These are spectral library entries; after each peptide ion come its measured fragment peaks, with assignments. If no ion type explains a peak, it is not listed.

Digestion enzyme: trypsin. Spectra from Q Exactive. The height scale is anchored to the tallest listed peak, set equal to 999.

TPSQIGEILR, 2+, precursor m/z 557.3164
157.097 124 internal PS-28
158.092 64 y1-17
159.077 140 internal GE-28
167.081 51 internal PS-18
171.113 442 a2
175.119 528 y1
181.096 51 b2-18
185.092 130 internal PS
187.071 211 internal GE
198.087 59 internal SQ-18
199.107 322 b2
215.139 88 internal EI-28
216.098 213 internal SQ
243.133 56 internal EI
268.130 110 b3-18
271.176 99 y2-17
286.139 90 b3
288.202 88 y2
295.139 160 internal PSQ-18
300.155 155 internal IGE
313.150 189 internal PSQ
384.263 41 y3-17
396.188 66 b4-18
401.287 176 y3
405.745 42 y7-18^2
414.197 104 b4
426.234 41 internal PSQI
506.794 80 y9^2
530.335 53 y4
587.351 999 y5
700.435 662 y6
811.470 167 y7-17
828.494 285 y7
897.516 58 y8-18
898.505 83 y8-17
915.525 847 y8
1012.577 77 y9
Certainty: 0.99

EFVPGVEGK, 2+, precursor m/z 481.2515
120.081 237 immonium F
129.102 252 y1-18
155.081 176 internal PG
204.134 226 y2
249.123 729 a2
259.109 174 b2-18
277.119 230 b2
293.663 605 y6^2
315.168 169 y3-18
333.177 168 y3
383.193 287 internal PGVE
489.266 190 y5
586.316 999 y6
Certainty: 0.99

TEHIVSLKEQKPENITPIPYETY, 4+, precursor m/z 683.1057
136.076 759 immonium Y
182.081 902 y1
203.103 155 a2
213.087 132 b2-18
231.095 133 b2
265.118 190 y2-18
283.129 768 y2
341.145 236 internal PEN
350.144 113 b3-18
350.219 66 internal HIV
368.156 999 b3
390.165 596 internal PYE
394.160 119 y3-18
426.236 177 internal NITP
453.245 122 a4
454.233 92 internal PENI
481.239 481 b4
491.212 122 internal PYET
499.288 54 internal LKEQ
545.293 266 b14^3
555.278 72 internal PENIT
580.308 289 b5
649.016 129 b17^3
649.344 253 b17^3+i
652.333 54 internal PENITP
654.273 204 y5-18
667.341 125 b6
672.292 86 y5
762.414 175 b7-18
780.426 131 b7
817.432 66 b14^2
924.498 117 b16^2
1029.564 66 b18^2
1165.626 65 b10
Certainty: 0.99

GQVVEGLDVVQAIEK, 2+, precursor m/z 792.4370
129.102 108 y1-18
130.087 27 y1-17
143.118 21 internal GL-28
147.113 49 y1
158.092 26 a2
169.061 218 b2-17
171.113 38 internal GL
171.149 106 internal VV-28
186.087 999 b2
187.108 26 internal DV-28
199.144 69 internal VV
200.104 26 internal QA
201.123 51 internal VE-28
215.103 26 internal DV
215.139 19 internal IE-28
228.134 50 internal QV
229.118 80 internal VE
243.132 23 internal IE
257.160 21 a3
258.145 76 y2-18
268.130 34 b3-17
276.156 70 y2
285.156 449 b3
286.141 61 internal VEG
299.172 62 internal VQA
313.189 30 internal QAI
314.170 35 internal DVV
327.203 25 internal QVV
328.186 47 internal VVE
356.232 23 a4
384.223 31 b4
385.209 50 internal VVEG
389.240 58 y3
398.241 33 internal VVQA
399.225 26 internal VEGL
415.183 36 internal EGLD
442.228 38 internal DVVQ
460.277 125 y4
496.240 71 b5-17
513.266 63 b5
570.327 37 y5-18
571.310 69 y5-17
588.336 101 y5
683.372 41 b7
687.404 101 y6
786.474 54 y7
901.498 78 y8
1014.590 23 y9
1071.605 107 y10
1182.639 23 y11-18
1200.645 72 y11
1299.725 41 y12
Certainty: 0.99

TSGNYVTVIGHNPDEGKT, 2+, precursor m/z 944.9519
136.076 420 immonium Y
161.092 196 a2
171.076 154 b2-18
172.071 143 internal GN
186.124 449 internal GK
189.087 370 b2
195.089 175 internal GH
201.123 164 internal VT
213.086 140 internal PD
228.097 244 b3-18
235.143 108 internal YV-28
248.161 152 y2
250.119 179 internal NY-28
252.109 240 internal HN
259.104 321 internal SGN
263.138 94 internal YV
278.113 144 internal NY
287.171 100 y3-18
297.157 121 internal EGK-18
305.182 255 y3
309.129 346 internal GHN
315.168 125 internal EGK
332.158 105 a4
335.135 280 internal GNY
343.125 180 b4-17
360.152 531 b4
399.149 170 internal PDEG
416.218 166 y4-18
434.227 272 y4
456.169 146 internal NPDE
495.220 221 a5
505.202 295 b5-18
506.189 302 b5-17
523.214 541 b5
527.246 642 internal PDEGK
549.256 130 y5
605.255 213 b6-17
628.295 145 y6-18
646.304 999 y6
705.317 189 b7-18
742.333 100 y7-18
743.318 123 y7-17
760.346 475 y7
804.385 99 b8-18
897.406 233 y8
954.425 593 y9
1067.512 446 y10
1148.568 162 y11-18
1166.587 187 y11
1267.628 481 y12
1366.691 174 y13
Certainty: 0.99

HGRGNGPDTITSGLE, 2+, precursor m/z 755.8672
130.050 117 y1-18
143.118 169 internal GL-28
148.060 376 y1
155.082 107 internal GP
171.076 154 internal TS-18
171.112 168 internal GL
187.143 134 internal TI-28
189.087 60 internal TS
197.128 122 internal TI-18
215.139 131 internal TI
217.083 87 internal DT
228.098 256 internal TSG-18
240.134 137 internal SGL-18
246.108 179 internal TSG
258.145 200 internal SGL
261.143 263 y2
351.189 53 b3
359.193 129 internal ITSG
387.181 51 y4-18
396.180 501 b8^2
437.699 467 b9-18^2
446.704 999 b9^2
494.244 198 b10-18^2
494.736 116 b10-17^2
503.248 359 b10^2
506.244 56 y5
522.252 144 b5
544.768 302 b11-18^2
553.771 175 b11^2
579.281 270 b6
588.282 189 b12-18^2
616.791 467 b13-18^2
625.796 390 b13^2
682.341 126 b14^2
774.330 117 b8-17
791.354 653 b8
874.391 324 b9-18
875.383 192 b9-17
892.406 246 b9
977.495 348 a10
1005.488 229 b10
1088.508 131 b11-18
1250.580 166 b13
1373.659 132 y14
Certainty: 0.99